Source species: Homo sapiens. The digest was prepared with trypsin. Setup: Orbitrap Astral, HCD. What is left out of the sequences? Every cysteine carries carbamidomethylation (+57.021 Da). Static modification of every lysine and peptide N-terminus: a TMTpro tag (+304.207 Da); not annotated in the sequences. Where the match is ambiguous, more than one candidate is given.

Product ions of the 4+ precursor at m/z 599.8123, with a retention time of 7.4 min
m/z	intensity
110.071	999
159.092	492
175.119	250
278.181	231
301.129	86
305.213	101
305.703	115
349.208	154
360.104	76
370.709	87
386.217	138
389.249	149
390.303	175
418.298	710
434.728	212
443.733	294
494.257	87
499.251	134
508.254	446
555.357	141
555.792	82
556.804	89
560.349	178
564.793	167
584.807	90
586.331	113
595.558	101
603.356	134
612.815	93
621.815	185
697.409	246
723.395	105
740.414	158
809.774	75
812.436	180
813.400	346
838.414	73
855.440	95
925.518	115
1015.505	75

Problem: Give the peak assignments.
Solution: y1 = 175.119, y3 = 389.249, y5 = 603.356, y6 = 740.414, y6^2 = 370.709, y7 = 855.440, y13^2 = 813.400, b1 = 418.298, b2 = 555.357, b2^2 = 278.181, b4^2 = 386.217, b5^2 = 443.733, b6 = 1015.505, b6^2 = 508.254, b7^2 = 564.793, b8^2 = 621.815, y5-17 = 586.331, y6-17 = 723.395, y7-17 = 838.414, b5-18^2 = 434.728, b6-18^2 = 499.251, b7-18^2 = 555.792, b8-18^2 = 612.815, a1 = 390.303, p-17^4 = 595.558, int. NW = 301.129, int. DDE = 360.104, imm(H) = 110.071, imm(W) = 159.092, cleaved tag = 305.213

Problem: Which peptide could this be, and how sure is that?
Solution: LHTDDELNWLDHGR[Deamidated]TLR (prob. 0.90)

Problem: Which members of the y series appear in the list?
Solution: y1, y3, y5, y6, y7 and y13.

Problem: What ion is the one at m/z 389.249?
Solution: You are looking at y3 at m/z 389.249, which corresponds to the last 3 residues (TLR), charge 1+.

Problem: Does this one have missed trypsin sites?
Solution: Zero missed sites.